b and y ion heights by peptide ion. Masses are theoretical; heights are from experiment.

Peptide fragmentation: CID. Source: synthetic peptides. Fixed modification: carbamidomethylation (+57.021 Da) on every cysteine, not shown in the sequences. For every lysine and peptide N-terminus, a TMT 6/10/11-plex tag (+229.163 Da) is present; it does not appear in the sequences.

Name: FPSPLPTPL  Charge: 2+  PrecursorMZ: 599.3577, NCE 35
{229.155, 36} "y_2"
{330.202, 1} "y_3"
{377.239, 3} "b_1"
{427.255, 67} "y_4"
{561.323, 6} "b_3"
{637.392, 6} "y_6"
{724.424, 4} "y_7"
{771.460, 100} "b_5"
{821.477, 2} "y_8"
{969.561, 47} "b_7"

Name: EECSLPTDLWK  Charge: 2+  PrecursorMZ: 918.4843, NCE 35
{359.213, 10} "b_1"
{376.276, 23} "y_1"
{488.255, 17} "b_2"
{562.355, 21} "y_2"
{648.286, 13} "b_3"
{674.860, 5} "y_9(2+)"
{675.439, 88} "y_3"
{735.318, 43} "b_4"
{790.466, 9} "y_4"
{848.402, 65} "b_5"
{891.514, 4} "y_5"
{945.455, 2} "b_6"
{988.567, 100} "y_6"
{1046.503, 4} "b_7"
{1101.651, 12} "y_7"
{1161.530, 77} "b_8"
{1188.683, 10} "y_8"
{1274.614, 13} "b_9"
{1348.713, 12} "y_9"
{1460.693, 10} "b_10"
{1477.756, 7} "y_10"

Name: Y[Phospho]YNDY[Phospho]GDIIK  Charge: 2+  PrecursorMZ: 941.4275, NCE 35
{376.276, 79} "y_1"
{387.750, 1} "y_5(2+)"
{473.200, 33} "b_1"
{489.360, 33} "y_2"
{509.265, 2} "y_6(2+)"
{602.444, 98} "y_3"
{636.263, 14} "b_2"
{705.331, 3} "y_9(2+)"
{717.471, 11} "y_4"
{750.306, 25} "b_3"
{774.492, 20} "y_5"
{865.333, 100} "b_4"
{1017.522, 69} "y_6"
{1108.363, 6} "b_5"
{1132.549, 19} "y_7"
{1165.384, 5} "b_6"
{1246.592, 13} "y_8"
{1280.411, 86} "b_7"
{1393.495, 21} "b_8"
{1409.655, 24} "y_9"
{1506.579, 47} "b_9"

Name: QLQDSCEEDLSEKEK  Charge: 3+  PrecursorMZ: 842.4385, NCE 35
{358.229, 24} "b_1"
{376.276, 21} "y_1"
{471.313, 17} "b_2"
{496.313, 5} "y_4(2+)"
{505.318, 14} "y_2"
{599.371, 21} "b_3"
{714.398, 100} "b_4"
{782.927, 3} "y_9(2+)"
{801.430, 12} "b_5"
{862.576, 17} "y_3"
{961.461, 9} "b_6"
{963.972, 21} "y_12(2+)"
{991.619, 10} "y_4"
{1010.999, 12} "b_13(2+)"
{1028.001, 9} "y_13(2+)"
{1075.520, 24} "b_14(2+)"
{1078.651, 21} "y_5"
{1084.543, 40} "y_14(2+)"
{1090.504, 14} "b_7"
{1191.735, 12} "y_6"
{1219.546, 12} "b_8"
{1306.762, 5} "y_7"
{1334.573, 67} "b_9"
{1435.804, 3} "y_8"
{1447.657, 7} "b_10"
{1534.689, 2} "b_11"
{1663.732, 7} "b_12"

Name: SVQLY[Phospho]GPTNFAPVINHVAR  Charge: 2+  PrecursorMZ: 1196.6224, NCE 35
{416.271, 13} "b_2"
{482.283, 9} "y_4"
{544.329, 33} "b_3"
{562.322, 2} "y_10(2+)"
{596.326, 11} "y_5"
{619.344, 1} "y_11(2+)"
{657.413, 28} "b_4"
{669.867, 2} "y_12(2+)"
{709.410, 17} "y_6"
{746.905, 1} "y_14(2+)"
{808.479, 6} "y_7"
{868.419, 3} "y_15(2+)"
{900.443, 39} "b_5"
{905.532, 100} "y_8"
{924.961, 4} "y_16(2+)"
{957.464, 17} "b_6"
{976.569, 41} "y_9"
{1024.514, 7} "b_16(2+)"
{1038.525, 8} "y_18(2+)"
{1109.567, 15} "b_18(2+)"
{1123.637, 38} "y_10"
{1155.565, 40} "b_8"
{1237.680, 18} "y_11"
{1269.608, 17} "b_9"
{1338.728, 4} "y_12"
{1416.676, 28} "b_10"
{1435.781, 25} "y_13"
{1487.713, 63} "b_11"
{1492.802, 54} "y_14"
{1584.766, 2} "b_12"
{1683.834, 9} "b_13"
{1735.832, 20} "y_15"
{1796.919, 9} "b_14"
{1848.916, 12} "y_16"
{1910.961, 5} "b_15"

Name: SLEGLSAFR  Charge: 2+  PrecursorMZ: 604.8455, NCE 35
{175.119, 10} "y_1"
{240.632, 3} "y_4(2+)"
{317.202, 29} "b_1"
{322.187, 5} "y_2"
{393.224, 7} "y_3"
{430.286, 24} "b_2"
{446.748, 1} "y_8(2+)"
{480.257, 13} "y_4"
{559.329, 89} "b_3"
{593.341, 5} "y_5"
{616.350, 31} "b_4"
{650.362, 100} "y_6"
{729.434, 41} "b_5"
{779.405, 34} "y_7"
{816.466, 42} "b_6"
{887.504, 64} "b_7"
{892.489, 35} "y_8"
{1034.572, 47} "b_8"

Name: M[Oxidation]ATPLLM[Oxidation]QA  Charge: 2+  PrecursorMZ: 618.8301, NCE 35
{218.114, 14} "y_2"
{365.149, 44} "y_3"
{377.206, 2} "b_1"
{448.243, 6} "b_2"
{478.233, 30} "y_4"
{549.290, 87} "b_3"
{591.317, 2} "y_5"
{688.370, 75} "y_6"
{759.427, 57} "b_5"
{789.417, 5} "y_7"
{860.455, 1} "y_8"
{872.511, 100} "b_6"
{1019.547, 64} "b_7"

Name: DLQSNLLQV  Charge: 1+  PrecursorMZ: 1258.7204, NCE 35
{458.281, 5} "b_2"
{586.356, 19} "y_5"
{673.388, 10} "y_6"
{787.415, 45} "b_5"
{900.499, 88} "b_6"
{914.531, 3} "y_8"
{1013.583, 100} "b_7"
{1141.641, 93} "b_8"

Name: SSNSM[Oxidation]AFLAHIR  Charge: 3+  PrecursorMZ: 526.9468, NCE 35
{175.119, 33} "y_1"
{213.135, 7} "y_3(2+)"
{248.653, 17} "y_4(2+)"
{288.203, 13} "y_2"
{305.195, 73} "y_5(2+)"
{378.729, 20} "y_6(2+)"
{404.234, 3} "b_2"
{414.248, 17} "y_7(2+)"
{425.262, 37} "y_3"
{487.766, 7} "y_8(2+)"
{496.299, 100} "y_4"
{518.277, 40} "b_3"
{588.303, 7} "y_10(2+)"
{605.309, 20} "b_4"
{609.383, 80} "y_5"
{646.319, 17} "b_10(2+)"
{702.861, 20} "b_11(2+)"
{752.345, 13} "b_5"
{756.452, 40} "y_6"
{823.382, 47} "b_6"
{827.489, 27} "y_7"
{970.450, 13} "b_7"
{1154.571, 3} "b_9"

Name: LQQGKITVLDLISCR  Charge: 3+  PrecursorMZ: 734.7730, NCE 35
{343.254, 8} "b_1"
{422.182, 4} "y_3"
{471.313, 7} "b_2"
{507.329, 22} "b_5(2+)"
{535.266, 4} "y_4"
{563.871, 23} "b_6(2+)"
{599.371, 6} "b_3"
{614.395, 29} "b_7(2+)"
{648.350, 77} "y_5"
{656.393, 3} "b_4"
{663.929, 32} "b_8(2+)"
{720.471, 19} "b_9(2+)"
{763.377, 9} "y_6"
{773.963, 4} "y_11(2+)"
{777.985, 100} "b_10(2+)"
{802.474, 7} "y_12(2+)"
{834.527, 35} "b_11(2+)"
{866.503, 10} "y_13(2+)"
{876.461, 15} "y_7"
{891.069, 21} "b_12(2+)"
{930.532, 26} "y_14(2+)"
{934.585, 6} "b_13(2+)"
{975.529, 7} "y_8"
{1013.651, 3} "b_5"
{1014.600, 10} "b_14(2+)"
{1076.577, 11} "y_9"
{1189.661, 5} "y_10"

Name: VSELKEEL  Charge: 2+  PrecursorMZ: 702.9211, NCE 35
{329.239, 15} "b_1"
{416.271, 5} "b_2"
{508.331, 27} "b_5(2+)"
{545.313, 18} "b_3"
{572.853, 55} "b_6(2+)"
{637.374, 100} "b_7(2+)"
{658.397, 7} "b_4"
{747.445, 9} "y_4"
{860.529, 19} "y_5"
{989.572, 7} "y_6"
{1015.655, 2} "b_5"
{1076.604, 35} "y_7"

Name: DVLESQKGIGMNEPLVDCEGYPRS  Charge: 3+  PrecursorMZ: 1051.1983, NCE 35
{345.197, 23} "b_1"
{359.204, 6} "y_3"
{444.266, 13} "b_2"
{492.198, 3} "y_8(2+)"
{522.267, 3} "y_4"
{557.350, 14} "b_3"
{579.289, 26} "y_5"
{629.874, 17} "b_7(2+)"
{646.801, 3} "y_11(2+)"
{658.385, 33} "b_8(2+)"
{686.392, 25} "b_4"
{708.331, 6} "y_6"
{711.322, 1} "y_12(2+)"
{714.927, 30} "b_9(2+)"
{743.438, 20} "b_10(2+)"
{768.343, 2} "y_13(2+)"
{773.424, 8} "b_5"
{808.958, 24} "b_11(2+)"
{833.864, 6} "y_14(2+)"
{862.374, 4} "y_15(2+)"
{865.979, 29} "b_12(2+)"
{868.362, 100} "y_7"
{901.483, 12} "b_6"
{918.916, 12} "y_16(2+)"
{930.500, 70} "b_13(2+)"
{947.427, 5} "y_17(2+)"
{979.027, 17} "b_14(2+)"
{983.389, 33} "y_8"
{1035.569, 12} "b_15(2+)"
{1082.457, 15} "y_9"
{1085.103, 16} "b_16(2+)"
{1126.056, 9} "y_18(2+)"
{1142.617, 95} "b_17(2+)"
{1190.085, 5} "y_19(2+)"
{1195.541, 7} "y_10"
{1222.632, 6} "b_18(2+)"
{1233.601, 32} "y_20(2+)"
{1258.741, 7} "b_7"
{1287.153, 14} "b_19(2+)"
{1292.594, 78} "y_11"
{1298.123, 7} "y_21(2+)"
{1315.762, 14} "b_8"
{1354.665, 16} "y_22(2+)"
{1397.196, 19} "b_21(2+)"
{1404.199, 16} "y_23(2+)"
{1421.637, 11} "y_12"
{1428.846, 9} "b_9"
{1445.722, 3} "b_22(2+)"
{1485.868, 3} "b_10"
{1535.679, 12} "y_13"
{1616.908, 4} "b_11"
{1666.720, 3} "y_14"
{1723.741, 18} "y_15"
{1730.951, 2} "b_12"
{1836.825, 2} "y_16"
{1859.994, 5} "b_13"
{1893.847, 6} "y_17"